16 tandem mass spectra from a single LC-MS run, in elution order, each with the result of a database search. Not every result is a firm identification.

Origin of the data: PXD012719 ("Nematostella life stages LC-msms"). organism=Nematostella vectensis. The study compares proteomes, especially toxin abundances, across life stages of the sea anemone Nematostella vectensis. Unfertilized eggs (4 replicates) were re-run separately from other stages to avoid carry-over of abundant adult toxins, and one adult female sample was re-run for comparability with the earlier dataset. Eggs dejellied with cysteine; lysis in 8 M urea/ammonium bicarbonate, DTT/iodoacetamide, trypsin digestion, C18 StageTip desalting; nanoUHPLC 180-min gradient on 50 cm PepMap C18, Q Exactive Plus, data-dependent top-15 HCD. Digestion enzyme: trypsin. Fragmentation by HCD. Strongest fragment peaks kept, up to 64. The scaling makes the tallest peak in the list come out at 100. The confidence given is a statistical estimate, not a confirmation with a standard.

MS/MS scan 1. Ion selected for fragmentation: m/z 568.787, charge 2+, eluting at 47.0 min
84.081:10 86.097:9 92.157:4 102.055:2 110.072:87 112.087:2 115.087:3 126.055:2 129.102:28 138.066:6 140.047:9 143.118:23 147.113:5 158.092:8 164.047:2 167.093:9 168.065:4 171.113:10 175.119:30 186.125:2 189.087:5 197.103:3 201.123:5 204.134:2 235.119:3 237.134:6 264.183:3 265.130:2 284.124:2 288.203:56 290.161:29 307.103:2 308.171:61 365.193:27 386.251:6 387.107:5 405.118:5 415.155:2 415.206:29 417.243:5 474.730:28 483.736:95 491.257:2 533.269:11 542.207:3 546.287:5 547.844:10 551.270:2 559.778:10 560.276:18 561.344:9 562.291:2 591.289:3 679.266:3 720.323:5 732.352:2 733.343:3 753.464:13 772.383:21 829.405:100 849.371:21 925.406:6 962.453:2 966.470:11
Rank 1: AVHPE(+57.02)EELR
Estimated confidence: very likely
Lower-ranked matches: none close
Calculated monoisotopic mass: 1135.5622 Da; Protein: Vitellogenin (NEMVEDRAFT_v1g205229, A7S177); Protein positions: 362-370
Fragment ions: {"86.097": "immonium L/I", "102.055": "immonium E", "110.072": "immonium H", "112.087": "immonium R-NH3", "143.118": "a(2)", "158.092": "y(1)-NH3", "171.113": "b(2)", "175.119": "y(1)", "235.119": "int HP", "237.134": "int VH", "284.124": "int PE(+57.02)", "288.203": "y(2)", "290.161": "b(3)-H2O", "308.171": "b(3)", "415.206": "y(6)++", "417.243": "y(3)", "474.730": "y(7)-H2O++", "483.736": "y(7)++", "533.269": "y(8)++", "542.207": "int PE(+57.02)EE", "546.287": "y(4)", "559.778": "precursor-H2O++", "560.276": "precursor-NH3++", "591.289": "b(5)", "720.323": "b(6)", "732.352": "y(5)", "829.405": "y(6)", "849.371": "b(7)", "962.453": "b(8)", "966.470": "y(7)"}

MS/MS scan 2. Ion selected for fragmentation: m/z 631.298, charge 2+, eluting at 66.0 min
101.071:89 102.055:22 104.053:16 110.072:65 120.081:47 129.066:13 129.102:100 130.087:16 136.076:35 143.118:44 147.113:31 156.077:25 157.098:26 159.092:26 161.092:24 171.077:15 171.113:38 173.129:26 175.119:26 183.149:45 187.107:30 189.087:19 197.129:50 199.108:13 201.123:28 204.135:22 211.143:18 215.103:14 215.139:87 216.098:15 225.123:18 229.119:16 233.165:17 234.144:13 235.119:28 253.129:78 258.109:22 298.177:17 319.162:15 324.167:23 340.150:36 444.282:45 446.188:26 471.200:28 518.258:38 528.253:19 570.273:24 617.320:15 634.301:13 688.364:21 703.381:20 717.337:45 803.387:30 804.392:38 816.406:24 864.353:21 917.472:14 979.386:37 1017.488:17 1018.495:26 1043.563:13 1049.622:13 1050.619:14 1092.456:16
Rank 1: TSQEVFVM(+15.99)APH
Estimated confidence: near certain
Lower-ranked matches: none close
Calculated monoisotopic mass: 1260.5809 Da; Protein: Vitellogenin (NEMVEDRAFT_v1g205229, A7S177); Protein positions: 1014-1024
Fragment ions: {"101.071": "immonium Q", "102.055": "immonium E", "104.053": "immonium M", "110.072": "immonium H", "120.081": "immonium F", "156.077": "y(1)", "161.092": "a(2)", "171.077": "b(2)-H2O", "189.087": "b(2)", "235.119": "y(2)-H2O", "253.129": "y(2)", "324.167": "y(3)", "446.188": "b(4)", "471.200": "y(4)", "528.253": "y(9)-H2O++", "570.273": "y(5)", "717.337": "y(6)", "816.406": "y(7)"}

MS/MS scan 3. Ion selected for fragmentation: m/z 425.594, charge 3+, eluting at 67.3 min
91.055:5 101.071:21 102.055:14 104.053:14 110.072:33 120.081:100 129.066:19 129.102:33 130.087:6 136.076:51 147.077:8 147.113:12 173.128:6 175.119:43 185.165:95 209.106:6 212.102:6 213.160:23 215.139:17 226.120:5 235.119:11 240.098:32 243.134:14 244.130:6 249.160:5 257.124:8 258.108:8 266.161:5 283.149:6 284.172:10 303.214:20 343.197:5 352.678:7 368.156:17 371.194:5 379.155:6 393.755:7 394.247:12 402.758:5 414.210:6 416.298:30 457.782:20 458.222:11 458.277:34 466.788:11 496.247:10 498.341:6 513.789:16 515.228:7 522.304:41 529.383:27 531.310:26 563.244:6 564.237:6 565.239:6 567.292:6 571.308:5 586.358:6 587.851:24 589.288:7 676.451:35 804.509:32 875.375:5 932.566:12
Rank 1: VLEQQFLLKR isolated at M+1
Estimated confidence: near certain
Lower-ranked matches: none close
Calculated monoisotopic mass: 1272.7554 Da; Protein: Very long-chain specific acyl-CoA dehydrogenase, mitochondrial (NEMVEDRAFT_v1g226991, A7SA87); Protein positions: 484-493
Fragment ions: {"101.071": "immonium Q", "102.055": "immonium E", "120.081": "immonium F", "175.119": "y(1)", "185.165": "a(2)", "213.160": "b(2)", "215.139": "int LE-CO", "240.098": "int EQ-H2O", "243.134": "int LE", "257.124": "int QQ", "258.108": "int EQ", "303.214": "y(2)", "371.194": "int LEQ", "394.247": "y(6)-NH3++", "402.758": "y(6)++", "416.298": "y(3)", "458.277": "y(7)-NH3++", "466.788": "y(7)++", "522.304": "y(8)-H2O++", "529.383": "y(4)", "531.310": "y(8)++", "587.851": "y(9)++", "676.451": "y(5)", "804.509": "y(6)", "932.566": "y(7)"}

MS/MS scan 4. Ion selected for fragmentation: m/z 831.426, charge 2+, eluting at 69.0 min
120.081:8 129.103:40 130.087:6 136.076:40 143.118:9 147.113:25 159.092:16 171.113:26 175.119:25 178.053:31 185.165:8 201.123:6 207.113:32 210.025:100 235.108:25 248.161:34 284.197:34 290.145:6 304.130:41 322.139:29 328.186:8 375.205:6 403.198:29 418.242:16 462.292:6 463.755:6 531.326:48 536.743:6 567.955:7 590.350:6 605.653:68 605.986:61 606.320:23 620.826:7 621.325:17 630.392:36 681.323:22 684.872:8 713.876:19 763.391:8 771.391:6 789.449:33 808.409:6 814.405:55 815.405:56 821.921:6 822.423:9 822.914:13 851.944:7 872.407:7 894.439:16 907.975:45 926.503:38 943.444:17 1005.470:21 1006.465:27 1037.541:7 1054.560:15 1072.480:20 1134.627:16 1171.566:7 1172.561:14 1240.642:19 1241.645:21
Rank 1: AYSVWQHAQQTLTK isolated at M+1
Estimated confidence: near certain
Lower-ranked matches: none close
Calculated monoisotopic mass: 1659.8369 Da; Protein: Sorting nexin-2 (NEMVEDRAFT_v1g134716, A7SW17); Protein positions: 285-298
Fragment ions: {"129.103": "y(1)-H2O", "130.087": "y(1)-NH3", "136.076": "immonium Y", "147.113": "y(1)", "159.092": "immonium W", "207.113": "a(2)", "235.108": "b(2)", "248.161": "y(2)", "304.130": "b(3)-H2O", "322.139": "b(3)", "403.198": "b(4)-H2O", "462.292": "y(4)", "463.755": "y(8)++", "590.350": "y(5)", "620.826": "y(10)++", "621.325": "y(10)++ isotope", "713.876": "y(12)++", "789.449": "y(7)", "821.921": "precursor-H2O++", "822.423": "precursor-H2O++ isotope", "872.407": "b(7)", "926.503": "y(8)", "943.444": "b(8)", "1037.541": "y(9)-NH3", "1054.560": "y(9)", "1240.642": "y(10)", "1241.645": "y(10) isotope"}

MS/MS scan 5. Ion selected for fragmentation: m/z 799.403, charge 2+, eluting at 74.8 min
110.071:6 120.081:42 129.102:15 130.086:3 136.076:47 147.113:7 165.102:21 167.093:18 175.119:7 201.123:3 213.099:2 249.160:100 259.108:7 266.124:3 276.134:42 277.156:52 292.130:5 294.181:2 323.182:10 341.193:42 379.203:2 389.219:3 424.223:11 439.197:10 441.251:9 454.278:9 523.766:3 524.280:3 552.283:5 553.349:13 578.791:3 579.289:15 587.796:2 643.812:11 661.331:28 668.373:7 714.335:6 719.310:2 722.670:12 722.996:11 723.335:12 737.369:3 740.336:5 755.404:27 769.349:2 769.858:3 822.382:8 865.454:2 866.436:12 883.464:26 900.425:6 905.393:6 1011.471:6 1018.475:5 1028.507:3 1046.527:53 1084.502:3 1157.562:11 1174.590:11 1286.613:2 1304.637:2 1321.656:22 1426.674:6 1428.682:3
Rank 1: YIFQYQSDVIH(+57.02)K
Estimated confidence: very likely
Lower-ranked matches: none close
Calculated monoisotopic mass: 1596.7936 Da; Protein: Vitellogenin (NEMVEDRAFT_v1g205229, A7S177); Protein positions: 22-33
Fragment ions: {"110.071": "immonium H", "120.081": "immonium F", "129.102": "y(1)-H2O", "130.086": "y(1)-NH3", "136.076": "immonium Y", "147.113": "y(1)", "249.160": "a(2)", "276.134": "int FQ", "277.156": "b(2)", "292.130": "int QY", "323.182": "y(2)-H2O", "341.193": "y(2)", "389.219": "int IFQ", "424.223": "b(3)", "439.197": "int FQY", "454.278": "y(3)", "523.766": "y(8)++", "552.283": "b(4)", "553.349": "y(4)", "578.791": "y(9)-H2O++", "579.289": "y(9)-NH3++", "587.796": "y(9)++", "661.331": "y(10)++", "668.373": "y(5)", "755.404": "y(6)", "865.454": "y(7)-H2O", "866.436": "y(7)-NH3", "883.464": "y(7)", "1028.507": "y(8)-H2O", "1046.527": "y(8)", "1157.562": "y(9)-NH3", "1174.590": "y(9)", "1304.637": "y(10)-NH3", "1321.656": "y(10)"}

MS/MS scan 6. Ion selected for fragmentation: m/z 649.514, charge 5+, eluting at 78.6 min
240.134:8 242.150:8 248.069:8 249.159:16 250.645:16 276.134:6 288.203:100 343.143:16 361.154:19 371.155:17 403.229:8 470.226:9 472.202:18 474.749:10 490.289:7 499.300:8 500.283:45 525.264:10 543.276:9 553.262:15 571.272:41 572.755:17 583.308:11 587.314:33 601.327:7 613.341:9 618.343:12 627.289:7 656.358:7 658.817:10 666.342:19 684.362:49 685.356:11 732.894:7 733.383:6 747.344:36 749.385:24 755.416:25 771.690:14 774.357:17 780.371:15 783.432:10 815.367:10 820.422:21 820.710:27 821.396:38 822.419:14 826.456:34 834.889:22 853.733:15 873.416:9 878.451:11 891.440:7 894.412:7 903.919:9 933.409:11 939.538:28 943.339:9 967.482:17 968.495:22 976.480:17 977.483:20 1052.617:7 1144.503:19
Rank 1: TPSADVLVFDYTKHPSKPDPNGEC(+57.02)SPDLR isolated at M+1
Estimated confidence: near certain
Lower-ranked matches: none close
Calculated monoisotopic mass: 3241.5350 Da; Protein: Histone-binding protein RBBP4-like N-terminal domain-containing protein (NEMVEDRAFT_v1g165676, A7S2K4); Protein positions: 129-157
Fragment ions: {"248.069": "int C(+57.02)S", "250.645": "y(4)++", "288.203": "y(2)", "371.155": "int PSAD", "403.229": "y(3)", "470.226": "int PSADV", "472.202": "b(5)", "500.283": "y(4)", "525.264": "int PSKPD", "543.276": "a(6)", "553.262": "b(6)-H2O", "571.272": "b(6)", "572.755": "y(10)++", "583.308": "int PSADVL", "587.314": "y(5)", "656.358": "a(7)", "666.342": "b(7)-H2O", "684.362": "b(7)", "747.344": "y(6)", "771.690": "y(20)+++", "783.432": "b(8)", "820.710": "y(21)+++", "834.889": "y(15)++", "853.733": "y(22)+++", "891.440": "y(23)+++", "894.412": "y(16)-H2O++", "933.409": "y(8)", "1144.503": "y(10)"}

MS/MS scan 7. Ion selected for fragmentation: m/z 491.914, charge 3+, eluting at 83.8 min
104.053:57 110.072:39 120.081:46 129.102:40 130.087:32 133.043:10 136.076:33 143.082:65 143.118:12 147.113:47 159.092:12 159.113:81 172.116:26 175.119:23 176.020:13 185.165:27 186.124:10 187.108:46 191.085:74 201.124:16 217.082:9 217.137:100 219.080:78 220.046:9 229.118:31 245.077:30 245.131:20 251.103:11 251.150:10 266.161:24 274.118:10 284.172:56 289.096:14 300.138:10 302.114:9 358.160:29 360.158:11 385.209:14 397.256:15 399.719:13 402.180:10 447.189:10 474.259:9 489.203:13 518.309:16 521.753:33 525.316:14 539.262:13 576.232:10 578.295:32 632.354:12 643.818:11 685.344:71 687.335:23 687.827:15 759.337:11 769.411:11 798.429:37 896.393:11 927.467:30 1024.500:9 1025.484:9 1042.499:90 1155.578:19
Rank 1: VSMIDEIC(+57.02)QLHK isolated at M+1
Estimated confidence: near certain
Lower-ranked matches: none close
Calculated monoisotopic mass: 1471.7163 Da; Protein: Enoyl-[acyl-carrier-protein] reductase, mitochondrial (NEMVEDRAFT_v1g228294, A7RLW5); Protein positions: 280-291
Fragment ions: {"104.053": "immonium M", "110.072": "immonium H", "129.102": "y(1)-H2O", "130.087": "y(1)-NH3", "133.043": "immonium C(cam)", "147.113": "y(1)", "159.113": "a(2)", "187.108": "b(2)", "191.085": "int SM-CO", "201.124": "int ID-CO", "217.082": "int DE-CO", "217.137": "int MI-CO", "219.080": "int SM", "229.118": "int ID", "245.077": "int DE", "245.131": "int MI", "251.150": "int LH", "266.161": "y(2)-H2O", "284.172": "y(2)", "289.096": "int C(+57.02)Q", "300.138": "b(3)-H2O", "358.160": "int IDE", "360.158": "int MID", "397.256": "y(3)", "399.719": "y(6)++", "402.180": "int IC(+57.02)Q", "447.189": "int SMID", "489.203": "int MIDE", "521.753": "y(8)++", "525.316": "y(4)", "578.295": "y(9)++", "643.818": "y(10)++", "685.344": "y(5)", "687.335": "y(11)++", "798.429": "y(6)", "927.467": "y(7)", "1042.499": "y(8)", "1155.578": "y(9)"}

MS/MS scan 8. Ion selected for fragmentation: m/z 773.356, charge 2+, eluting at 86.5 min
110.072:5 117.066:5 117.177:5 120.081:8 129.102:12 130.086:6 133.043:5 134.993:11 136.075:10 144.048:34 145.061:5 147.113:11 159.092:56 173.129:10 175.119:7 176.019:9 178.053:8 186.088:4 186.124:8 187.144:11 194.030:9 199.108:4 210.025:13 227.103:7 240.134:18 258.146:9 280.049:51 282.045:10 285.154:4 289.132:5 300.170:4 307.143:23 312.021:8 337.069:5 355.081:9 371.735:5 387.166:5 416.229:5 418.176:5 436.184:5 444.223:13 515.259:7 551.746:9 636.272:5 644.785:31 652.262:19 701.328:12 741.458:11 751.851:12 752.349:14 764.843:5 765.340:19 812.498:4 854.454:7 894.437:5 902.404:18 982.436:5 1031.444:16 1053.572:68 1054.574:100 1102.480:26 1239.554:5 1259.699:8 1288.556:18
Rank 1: (+43.01)-TIWAEHLSEEC(+57.02)K
Estimated confidence: very likely
Lower-ranked matches: none close
Calculated monoisotopic mass: 1544.6929 Da
Fragment ions: {"110.072": "immonium H", "117.066": "a(1)", "129.102": "y(1)-H2O", "130.086": "y(1)-NH3", "133.043": "immonium C(cam)", "145.061": "b(1)", "147.113": "y(1)", "159.092": "immonium W", "240.134": "b(2)-H2O", "258.146": "b(2)", "289.132": "y(2)-H2O", "300.170": "int IW", "307.143": "y(2)", "387.166": "int WAE", "416.229": "a(3)", "418.176": "y(3)-H2O", "436.184": "y(3)", "444.223": "b(3)", "515.259": "b(4)", "551.746": "y(9)++", "636.272": "y(10)-NH3++", "644.785": "y(10)++", "652.262": "y(5)", "701.328": "y(11)++", "764.843": "precursor-NH3++", "765.340": "y(6)", "894.437": "b(7)", "902.404": "y(7)", "1031.444": "y(8)", "1102.480": "y(9)", "1239.554": "b(10)", "1288.556": "y(10)"}

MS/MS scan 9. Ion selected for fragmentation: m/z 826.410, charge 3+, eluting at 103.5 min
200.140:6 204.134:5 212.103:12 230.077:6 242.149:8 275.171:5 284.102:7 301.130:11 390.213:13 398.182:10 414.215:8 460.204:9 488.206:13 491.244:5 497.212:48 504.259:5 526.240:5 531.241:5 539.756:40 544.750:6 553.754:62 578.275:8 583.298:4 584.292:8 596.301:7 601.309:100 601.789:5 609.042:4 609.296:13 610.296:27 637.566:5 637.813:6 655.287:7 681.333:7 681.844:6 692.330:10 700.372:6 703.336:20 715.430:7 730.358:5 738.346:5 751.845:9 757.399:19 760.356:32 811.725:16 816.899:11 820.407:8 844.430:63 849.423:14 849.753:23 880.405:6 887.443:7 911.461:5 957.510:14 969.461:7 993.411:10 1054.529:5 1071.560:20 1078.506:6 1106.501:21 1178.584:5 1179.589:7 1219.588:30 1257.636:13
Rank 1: SGPFHEHSNILWNISGVPNWGK isolated at M+1
Estimated confidence: near certain
Lower-ranked matches: none close
Calculated monoisotopic mass: 2475.2084 Da; Protein: Serine/threonine-protein phosphatase 2A activator (NEMVEDRAFT_v1g175766, A7SZJ1); Protein positions: 255-276
Fragment ions: {"204.134": "y(2)", "212.103": "int PN", "301.130": "int WN", "390.213": "y(3)", "398.182": "int PNW", "414.215": "int LWN", "488.206": "b(9)-H2O++", "497.212": "b(9)++", "504.259": "y(4)", "526.240": "b(5)", "544.750": "b(10)-H2O++", "553.754": "b(10)++", "601.309": "y(5)", "601.789": "b(11)-NH3++", "610.296": "b(11)++", "655.287": "b(6)", "700.372": "y(6)", "703.336": "b(12)++", "751.845": "b(13)-NH3++", "757.399": "y(7)", "760.356": "b(13)++", "816.899": "b(14)++", "820.407": "precursor-NH3+++", "844.430": "y(8)", "880.405": "b(16)-NH3++", "957.510": "y(9)", "993.411": "b(9)", "1054.529": "y(10)-NH3", "1071.560": "y(10)", "1078.506": "a(10)", "1106.501": "b(10)", "1219.588": "b(11)", "1257.636": "y(11)"}

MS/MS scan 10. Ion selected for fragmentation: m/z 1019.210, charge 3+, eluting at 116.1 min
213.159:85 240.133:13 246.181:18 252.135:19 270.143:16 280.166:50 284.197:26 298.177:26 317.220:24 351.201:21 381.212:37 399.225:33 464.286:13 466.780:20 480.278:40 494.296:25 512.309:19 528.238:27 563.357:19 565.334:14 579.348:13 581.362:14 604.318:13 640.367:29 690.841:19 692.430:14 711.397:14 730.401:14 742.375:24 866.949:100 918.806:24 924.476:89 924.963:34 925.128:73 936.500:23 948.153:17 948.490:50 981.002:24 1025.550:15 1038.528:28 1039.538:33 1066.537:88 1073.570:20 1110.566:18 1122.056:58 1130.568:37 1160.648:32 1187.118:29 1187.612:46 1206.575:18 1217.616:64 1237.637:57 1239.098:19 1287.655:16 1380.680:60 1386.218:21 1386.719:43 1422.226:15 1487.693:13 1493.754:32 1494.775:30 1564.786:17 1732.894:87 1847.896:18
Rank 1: IVAPTVTLQGNLDPAALYGSHEDIVYAVK isolated at M+1
Estimated confidence: near certain
Lower-ranked matches: none close
Calculated monoisotopic mass: 3053.6074 Da; Protein: Uroporphyrinogen decarboxylase (NEMVEDRAFT_v1g190553, A7SJQ0); Protein positions: 291-319
Fragment ions: {"213.159": "b(2)", "240.133": "int PAA", "246.181": "y(2)", "252.135": "int APT-H2O", "270.143": "int APT", "280.166": "int PTV-H2O", "284.197": "b(3)", "298.177": "int PTV", "317.220": "y(3)", "399.225": "int PTVT", "464.286": "b(5)-H2O", "480.278": "y(4)", "512.309": "int PTVTL", "563.357": "b(6)-H2O", "579.348": "y(5)", "581.362": "b(6)", "640.367": "int PTVTLQ", "690.841": "y(12)++", "692.430": "y(6)", "866.949": "y(16)++", "924.476": "y(17)++", "936.500": "y(8)", "948.153": "y(27)+++", "948.490": "y(27)+++ isotope", "981.002": "y(18)++", "1066.537": "y(20)++", "1073.570": "y(9)", "1122.056": "y(21)-NH3++", "1130.568": "y(21)++", "1187.118": "y(22)++", "1187.612": "y(22)++ isotope", "1217.616": "y(11)", "1237.637": "y(23)++", "1380.680": "y(12)", "1386.218": "y(26)++", "1386.719": "y(26)++ isotope", "1493.754": "y(13)", "1564.786": "y(14)", "1732.894": "y(16)", "1847.896": "y(17)"}

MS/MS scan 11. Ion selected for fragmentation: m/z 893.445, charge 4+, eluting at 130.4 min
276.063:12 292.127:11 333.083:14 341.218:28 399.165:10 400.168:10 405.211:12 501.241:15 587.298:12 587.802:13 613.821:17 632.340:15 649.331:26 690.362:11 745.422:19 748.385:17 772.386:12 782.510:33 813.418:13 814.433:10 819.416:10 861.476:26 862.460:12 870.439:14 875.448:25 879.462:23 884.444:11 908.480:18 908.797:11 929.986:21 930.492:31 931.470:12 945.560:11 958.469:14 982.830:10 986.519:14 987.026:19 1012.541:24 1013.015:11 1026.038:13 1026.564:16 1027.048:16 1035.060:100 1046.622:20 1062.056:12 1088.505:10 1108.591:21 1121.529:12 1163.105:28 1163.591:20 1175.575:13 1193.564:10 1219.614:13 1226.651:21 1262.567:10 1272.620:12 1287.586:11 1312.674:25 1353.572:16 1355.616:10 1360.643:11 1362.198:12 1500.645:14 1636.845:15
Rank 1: TKIEEFIC(+57.02)DGC(+57.02)FPLTMGGDHTITYPILQAIK isolated at M+2
Estimated confidence: very likely
Lower-ranked matches: none close
Calculated monoisotopic mass: 3567.7452 Da; Protein: Agmatinase (NEMVEDRAFT_v1g211198, A7SEW0); Protein positions: 94-124
Fragment ions: {"333.083": "int C(+57.02)DG", "690.362": "y(19)+++", "748.385": "b(6)", "782.510": "y(7)", "861.476": "b(7)", "879.462": "y(16)++", "929.986": "y(17)++", "930.492": "y(17)++ isotope", "945.560": "y(8)", "986.519": "y(18)++", "987.026": "y(18)++ isotope", "1026.038": "y(19)-H2O++", "1035.060": "y(19)++", "1046.622": "y(9)", "1108.591": "y(20)++", "1193.564": "b(10)", "1353.572": "b(11)", "1500.645": "b(12)"}

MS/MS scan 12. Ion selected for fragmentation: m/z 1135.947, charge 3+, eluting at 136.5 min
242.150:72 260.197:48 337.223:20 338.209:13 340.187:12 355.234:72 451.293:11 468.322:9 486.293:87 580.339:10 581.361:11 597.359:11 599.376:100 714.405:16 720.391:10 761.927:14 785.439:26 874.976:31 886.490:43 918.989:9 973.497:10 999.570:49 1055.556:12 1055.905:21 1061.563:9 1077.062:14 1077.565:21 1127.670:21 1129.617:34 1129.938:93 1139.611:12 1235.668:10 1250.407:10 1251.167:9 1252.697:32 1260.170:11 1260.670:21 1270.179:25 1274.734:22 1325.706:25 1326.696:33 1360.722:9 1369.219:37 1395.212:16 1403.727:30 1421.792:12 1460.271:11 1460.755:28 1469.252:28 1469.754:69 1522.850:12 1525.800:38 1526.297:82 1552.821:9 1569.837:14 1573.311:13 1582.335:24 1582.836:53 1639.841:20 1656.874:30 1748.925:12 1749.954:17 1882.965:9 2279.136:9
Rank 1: QLIIEASPMRLPGYSPETFFKLTADLPELK isolated at M+1
Estimated confidence: near certain
Lower-ranked matches: none close
Calculated monoisotopic mass: 3403.8102 Da; Protein: Vitellogenin (NEMVEDRAFT_v1g205229, A7S177); Protein positions: 1163-1192
Fragment ions: {"242.150": "b(2)", "260.197": "y(2)", "337.223": "b(3)-H2O", "338.209": "b(3)-NH3", "340.187": "int LPE", "355.234": "b(3)", "451.293": "b(4)-NH3", "468.322": "b(4)", "486.293": "y(4)", "580.339": "b(5)-NH3", "581.361": "y(5)-H2O", "597.359": "b(5)", "599.376": "y(5)", "714.405": "y(6)", "761.927": "y(13)++", "785.439": "y(7)", "874.976": "y(15)++", "886.490": "y(8)", "999.570": "y(9)", "1077.062": "y(19)++", "1077.565": "y(19)++ isotope", "1127.670": "y(10)", "1129.617": "precursor-H2O+++", "1129.938": "precursor-NH3+++", "1139.611": "b(10)", "1235.668": "b(11)-NH3", "1251.167": "b(22)-H2O++", "1252.697": "b(11)", "1260.170": "b(22)++", "1260.670": "b(22)++ isotope", "1274.734": "y(11)", "1325.706": "y(23)++", "1369.219": "y(24)++", "1395.212": "b(25)-NH3++", "1403.727": "b(25)++", "1421.792": "y(12)", "1460.271": "b(26)++", "1460.755": "y(26)-NH3++", "1469.252": "y(26)++", "1469.754": "y(26)++ isotope", "1522.850": "y(13)", "1525.800": "y(27)++", "1526.297": "y(27)++ isotope", "1552.821": "b(14)-NH3", "1569.837": "b(14)", "1573.311": "b(28)++", "1582.335": "y(28)++", "1582.836": "y(28)++ isotope", "1639.841": "b(15)-NH3", "1656.874": "b(15)", "1748.925": "y(15)", "1882.965": "b(17)"}

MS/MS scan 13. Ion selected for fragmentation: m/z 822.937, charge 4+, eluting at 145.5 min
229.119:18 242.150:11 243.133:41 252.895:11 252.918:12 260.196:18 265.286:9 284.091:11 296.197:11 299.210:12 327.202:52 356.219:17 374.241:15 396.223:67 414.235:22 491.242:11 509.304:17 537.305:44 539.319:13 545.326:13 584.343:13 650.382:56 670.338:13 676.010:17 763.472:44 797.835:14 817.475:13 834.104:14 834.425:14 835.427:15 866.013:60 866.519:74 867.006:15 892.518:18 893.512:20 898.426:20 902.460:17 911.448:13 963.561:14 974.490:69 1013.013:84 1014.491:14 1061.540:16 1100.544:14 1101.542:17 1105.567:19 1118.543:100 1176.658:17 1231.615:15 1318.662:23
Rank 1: SVPGVGLISPPPHHDIYSIEDLAELIYNLK isolated at M+2
Estimated confidence: toss-up
Lower-ranked matches: none close
Fragment ions: {"260.196": "y(2)", "374.241": "y(3)", "537.305": "y(4)", "650.382": "y(5)", "763.472": "y(6)", "892.518": "y(7)", "963.561": "y(8)"}

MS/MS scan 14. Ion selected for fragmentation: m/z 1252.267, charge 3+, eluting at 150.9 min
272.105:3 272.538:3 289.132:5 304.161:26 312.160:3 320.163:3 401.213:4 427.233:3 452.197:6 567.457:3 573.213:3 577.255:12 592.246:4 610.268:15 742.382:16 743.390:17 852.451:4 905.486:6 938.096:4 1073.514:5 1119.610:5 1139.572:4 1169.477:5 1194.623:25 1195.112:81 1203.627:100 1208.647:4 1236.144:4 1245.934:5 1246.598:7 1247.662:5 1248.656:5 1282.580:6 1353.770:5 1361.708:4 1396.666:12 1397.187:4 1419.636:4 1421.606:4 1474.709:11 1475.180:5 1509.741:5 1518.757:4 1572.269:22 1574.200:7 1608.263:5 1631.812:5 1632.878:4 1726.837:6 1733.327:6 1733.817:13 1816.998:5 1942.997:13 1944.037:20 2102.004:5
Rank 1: C(+57.02)KYSAPVGVWMSEIGTLN(+0.98)QVIHLWQYDSADER isolated at M+1
Estimated confidence: likely
Lower-ranked matches: C(+57.02)KYSAPVGVWMSEIGTLNQ(+0.98)VIHLWQYDSADER isolated at M+1 - long shot
Protein: NIPSNAP domain-containing protein (NEMVEDRAFT_v1g186249, A7S6D8); Protein positions: 169-200
Fragment ions for the first candidate: {"272.105": "b(2)-NH3", "289.132": "b(2)", "304.161": "y(2)", "452.197": "b(3)", "577.255": "y(5)", "592.246": "b(5)-H2O", "610.268": "b(5)", "1073.514": "y(18)++", "1169.477": "y(9)", "1245.934": "precursor-H2O+++", "1282.580": "y(10)", "1396.666": "y(23)++", "1419.636": "y(11)", "1474.709": "y(25)++", "1608.263": "y(28)++", "1631.812": "y(13)", "1733.327": "y(30)++", "1733.817": "y(30)++ isotope"}

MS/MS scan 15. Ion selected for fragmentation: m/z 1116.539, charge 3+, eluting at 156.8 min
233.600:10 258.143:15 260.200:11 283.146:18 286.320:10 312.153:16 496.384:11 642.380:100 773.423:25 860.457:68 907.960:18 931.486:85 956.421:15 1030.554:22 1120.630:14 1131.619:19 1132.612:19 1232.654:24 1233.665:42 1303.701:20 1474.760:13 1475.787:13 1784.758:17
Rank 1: YFEDNIVC(+57.02)HFGASMISGLATTVASMPVDIAK isolated at M+3
Estimated confidence: very likely
Lower-ranked matches: YFEDN(+0.98)IVC(+57.02)HFGASMISGLATTVASMPVDIAK isolated at M+2 - long shot
A deamidated peptide is hard to tell from a heavier isotope of the unmodified one.
Calculated monoisotopic mass: 3343.5927 Da; Protein: Mitochondrial 2-oxoglutarate/malate carrier protein (NEMVEDRAFT_v1g239058, A7RL59); Protein positions: 203-233
Fragment ions for the first candidate: {"258.143": "int ISG", "283.146": "a(2)", "312.153": "int PVD", "642.380": "y(6)", "773.423": "y(7)", "860.457": "y(8)", "931.486": "y(9)", "956.421": "b(17)-NH3++", "1030.554": "y(10)", "1131.619": "y(11)", "1132.612": "y(11) isotope", "1232.654": "y(12)", "1233.665": "y(12) isotope", "1303.701": "y(13)", "1784.758": "b(15)"}

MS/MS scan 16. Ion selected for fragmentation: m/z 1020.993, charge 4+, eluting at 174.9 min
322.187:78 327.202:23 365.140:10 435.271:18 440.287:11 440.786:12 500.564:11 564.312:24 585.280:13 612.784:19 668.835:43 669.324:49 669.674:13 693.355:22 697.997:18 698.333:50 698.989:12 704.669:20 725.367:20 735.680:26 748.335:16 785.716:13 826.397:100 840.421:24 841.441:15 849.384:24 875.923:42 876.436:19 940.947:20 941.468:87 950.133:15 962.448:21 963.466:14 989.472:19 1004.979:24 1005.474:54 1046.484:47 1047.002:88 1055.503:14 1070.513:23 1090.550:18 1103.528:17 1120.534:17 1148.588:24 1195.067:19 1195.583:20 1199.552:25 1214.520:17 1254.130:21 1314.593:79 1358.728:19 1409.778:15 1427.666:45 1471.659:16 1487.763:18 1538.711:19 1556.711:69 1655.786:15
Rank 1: LHAYDQHLNMILSDVEETITTVEIDEETFEELFR isolated at M+1
Estimated confidence: near certain
Lower-ranked matches: none close
Calculated monoisotopic mass: 4078.9358 Da; Protein: U6 snRNA-associated Sm-like protein LSm3 (LSM3, A7RNM2); Protein positions: 42-75
Fragment ions: {"322.187": "b(3)", "435.271": "y(3)", "564.312": "y(4)", "668.835": "b(11)++", "693.355": "y(5)", "725.367": "b(12)++", "826.397": "b(14)++", "840.421": "y(6)", "875.923": "b(15)++", "941.468": "y(7)", "1004.979": "b(17)++", "1005.474": "b(17)++ isotope", "1046.484": "b(18)-H2O++", "1055.503": "b(18)++", "1070.513": "y(8)", "1103.528": "b(19)-NH3++", "1199.552": "y(9)", "1314.593": "y(10)", "1427.666": "y(11)", "1538.711": "y(12)-H2O", "1556.711": "y(12)", "1655.786": "y(13)"}